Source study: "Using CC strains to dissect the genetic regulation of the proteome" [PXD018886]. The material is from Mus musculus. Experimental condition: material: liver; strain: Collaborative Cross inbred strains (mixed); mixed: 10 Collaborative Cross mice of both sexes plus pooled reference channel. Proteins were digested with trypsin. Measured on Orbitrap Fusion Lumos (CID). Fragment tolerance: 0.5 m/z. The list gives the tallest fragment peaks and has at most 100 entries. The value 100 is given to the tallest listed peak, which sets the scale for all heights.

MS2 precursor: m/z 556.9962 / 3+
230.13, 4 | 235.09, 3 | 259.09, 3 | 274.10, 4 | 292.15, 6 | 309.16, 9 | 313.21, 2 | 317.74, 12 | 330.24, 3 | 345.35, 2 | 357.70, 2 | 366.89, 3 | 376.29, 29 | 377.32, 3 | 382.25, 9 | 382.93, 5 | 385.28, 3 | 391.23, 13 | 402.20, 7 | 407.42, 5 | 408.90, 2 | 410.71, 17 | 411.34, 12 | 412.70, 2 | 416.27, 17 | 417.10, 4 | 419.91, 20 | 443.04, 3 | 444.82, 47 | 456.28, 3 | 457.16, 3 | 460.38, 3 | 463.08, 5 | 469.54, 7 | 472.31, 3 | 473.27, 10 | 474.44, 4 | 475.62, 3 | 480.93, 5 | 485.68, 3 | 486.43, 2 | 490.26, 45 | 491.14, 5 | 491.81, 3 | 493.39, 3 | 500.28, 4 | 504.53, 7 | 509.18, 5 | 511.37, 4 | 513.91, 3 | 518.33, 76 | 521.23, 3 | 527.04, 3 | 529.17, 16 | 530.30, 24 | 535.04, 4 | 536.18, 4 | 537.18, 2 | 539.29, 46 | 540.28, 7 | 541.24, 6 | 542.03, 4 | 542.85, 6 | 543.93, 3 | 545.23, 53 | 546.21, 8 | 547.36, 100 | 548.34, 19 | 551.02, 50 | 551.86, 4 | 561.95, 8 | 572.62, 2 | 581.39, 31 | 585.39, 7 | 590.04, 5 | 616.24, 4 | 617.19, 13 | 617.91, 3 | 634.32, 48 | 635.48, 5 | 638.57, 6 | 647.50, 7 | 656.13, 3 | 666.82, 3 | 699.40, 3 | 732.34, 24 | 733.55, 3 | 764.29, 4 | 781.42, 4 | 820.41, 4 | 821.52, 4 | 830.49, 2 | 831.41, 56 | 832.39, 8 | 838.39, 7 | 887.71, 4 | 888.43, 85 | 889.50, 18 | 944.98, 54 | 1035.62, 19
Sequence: (tmt)-LLEFVGFSGNK(tmt), confident, 99%
Elemental formula: C73[13C]8H127N15[15N]2O20
Mass error: +0.9 ppm
Protein: Tetratricopeptide repeat protein 39A (Ttc39a, A2ACP1)
Residues: 209-219
Observed mass: 1667.967 Da
Order not fixed by the main ion series: L1-L2
Peaks accounted for: y1 +K(tmt) 376.29, y2 +N 490.26, y3 +G 547.36, y4 +S 634.32, y4(2+) 317.74, y5 +F 781.42, y5(2+) 391.23, y6 +G 838.39, y6(2+) 419.91, b2 +(tmt)-LL 456.28, b3 +E 585.39, b4 +F 732.34, b5 +V 831.41, b5(2+) 416.27, b6 +G 888.43, b6(2+) 444.82, b7 +F 1035.62, b7(2+) 518.33, b8(2+) +S 561.95, y2-NH3 473.27, y3-H2O 529.17, y3-NH3 530.30, y4-NH3 617.19, y5-H2O(2+) 382.25, y6-H2O(2+) 410.71, b9-H2O(2+) 581.39, parent-H2O(3+) 551.02, y1 M+1 377.32, y2-NH3 M+1 474.44, y2 M+1 491.14, y3 M+1 548.34, y4 M+1 635.48, b5 M+1 832.39, b6 M+1 889.50